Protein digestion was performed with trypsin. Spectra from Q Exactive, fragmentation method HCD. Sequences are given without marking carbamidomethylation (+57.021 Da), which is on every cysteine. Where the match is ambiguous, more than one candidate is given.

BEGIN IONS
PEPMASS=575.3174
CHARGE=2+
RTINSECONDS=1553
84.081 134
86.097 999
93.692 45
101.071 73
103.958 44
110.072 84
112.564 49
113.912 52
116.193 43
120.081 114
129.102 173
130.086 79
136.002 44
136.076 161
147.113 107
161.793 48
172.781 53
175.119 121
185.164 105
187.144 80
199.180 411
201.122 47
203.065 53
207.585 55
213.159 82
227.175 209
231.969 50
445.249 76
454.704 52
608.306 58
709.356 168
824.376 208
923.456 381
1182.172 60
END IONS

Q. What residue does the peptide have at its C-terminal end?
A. Arginine (R).

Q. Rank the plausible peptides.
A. IIVDTYGGVGR
Certainty: 0.99

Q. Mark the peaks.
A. 175.119 [y1], 445.249 [y5], 608.306 [y6], 709.356 [y7], 824.376 [y8], 923.456 [y9], 227.175 [b2], 199.180 [a2], 185.164 [int(IV-CO)], 213.159 [int(IV)], 86.097 [immonium L/I], 136.076 [immonium Y]

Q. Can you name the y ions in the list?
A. y1, y5, y6, y7, y8 and y9.